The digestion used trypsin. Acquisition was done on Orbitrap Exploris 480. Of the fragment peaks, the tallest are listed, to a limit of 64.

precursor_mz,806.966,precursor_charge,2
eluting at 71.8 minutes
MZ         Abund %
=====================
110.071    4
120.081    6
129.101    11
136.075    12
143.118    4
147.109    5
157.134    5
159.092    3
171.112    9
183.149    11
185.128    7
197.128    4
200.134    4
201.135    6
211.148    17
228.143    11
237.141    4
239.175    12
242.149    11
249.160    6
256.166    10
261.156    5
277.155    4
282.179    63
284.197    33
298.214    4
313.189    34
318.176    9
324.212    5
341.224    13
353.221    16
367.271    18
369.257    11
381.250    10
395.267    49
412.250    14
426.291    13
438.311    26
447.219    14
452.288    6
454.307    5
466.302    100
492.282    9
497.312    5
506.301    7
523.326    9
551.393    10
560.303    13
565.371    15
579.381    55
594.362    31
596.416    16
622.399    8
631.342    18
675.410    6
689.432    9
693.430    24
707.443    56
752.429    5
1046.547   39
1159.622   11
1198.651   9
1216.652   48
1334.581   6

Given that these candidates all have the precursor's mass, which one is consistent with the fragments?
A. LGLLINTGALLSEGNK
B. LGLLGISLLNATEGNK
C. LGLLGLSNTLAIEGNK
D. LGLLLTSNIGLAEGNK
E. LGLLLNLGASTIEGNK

Select C (LGLLGLSNTLAIEGNK). Compare the matched b and y ions: 6 for A, 9 for B, 11 for C, 7 for D and 7 for E.

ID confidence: 99%
Peak labels:
1216.652: y(12)
1046.547: y(10)
284.197: b(3)
631.342: y(6)
447.219: y(4)
560.303: y(5)
1159.622: y(11)
129.101: y(1)-18
1198.651: y(12)-18
171.112: b(2)
318.176: y(3)
261.156: y(2)
454.307: b(5)
298.214: internal LAI
143.118: a(2)